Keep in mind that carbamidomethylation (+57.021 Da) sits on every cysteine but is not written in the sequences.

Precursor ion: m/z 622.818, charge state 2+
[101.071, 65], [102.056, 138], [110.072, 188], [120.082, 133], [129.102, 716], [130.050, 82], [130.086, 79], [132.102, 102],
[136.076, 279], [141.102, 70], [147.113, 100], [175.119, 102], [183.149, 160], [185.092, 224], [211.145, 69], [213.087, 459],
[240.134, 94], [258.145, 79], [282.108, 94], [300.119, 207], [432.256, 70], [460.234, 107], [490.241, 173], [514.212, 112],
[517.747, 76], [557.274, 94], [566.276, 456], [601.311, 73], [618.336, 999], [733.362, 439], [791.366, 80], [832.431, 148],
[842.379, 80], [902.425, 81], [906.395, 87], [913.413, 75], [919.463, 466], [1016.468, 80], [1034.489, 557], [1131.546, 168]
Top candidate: LPDSVDWREK (very strong, 99%)
PTMs: none
Molecular formula: C55H85N15O18
Matched intensity: 77%
Cleavages seen: 8 of 9
Protein: Cathepsin S (CTSS, P25774)
Position in protein: 115-124
Protein's organism: Homo sapiens
Neutral mass: 1243.621 Da
Order not shown by the fragments: R8-E9
Identified fragments:
y_4 618.336
y_1-H2O 129.102
y_8 1034.489
y_7 919.463
internal PD 213.087
y_9(2+) 566.276
y_5 733.362
internal PD-CO 185.092
internal PDS 300.119
y_9 1131.546
a_2 183.149
y_6 832.431
E immonium 102.056
internal PDSVD 514.212
y_7(2+) 460.234
y_1 147.113
internal PDS-H2O 282.108
y_9-H2O(2+) 557.274
y_2-H2O 258.145
y_1-NH3 130.086
y_8(2+) 517.747
y_4-NH3 601.311
y_3 432.256
b_2 211.145

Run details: The sample material stems from Homo sapiens. The sample: material: peripheral blood mononuclear cells; treatment: inflammatory stimulation; extract: cytoplasmic protein fraction; method: Q Exactive, shotgun LC-MS/MS. Fragmentation method: HCD.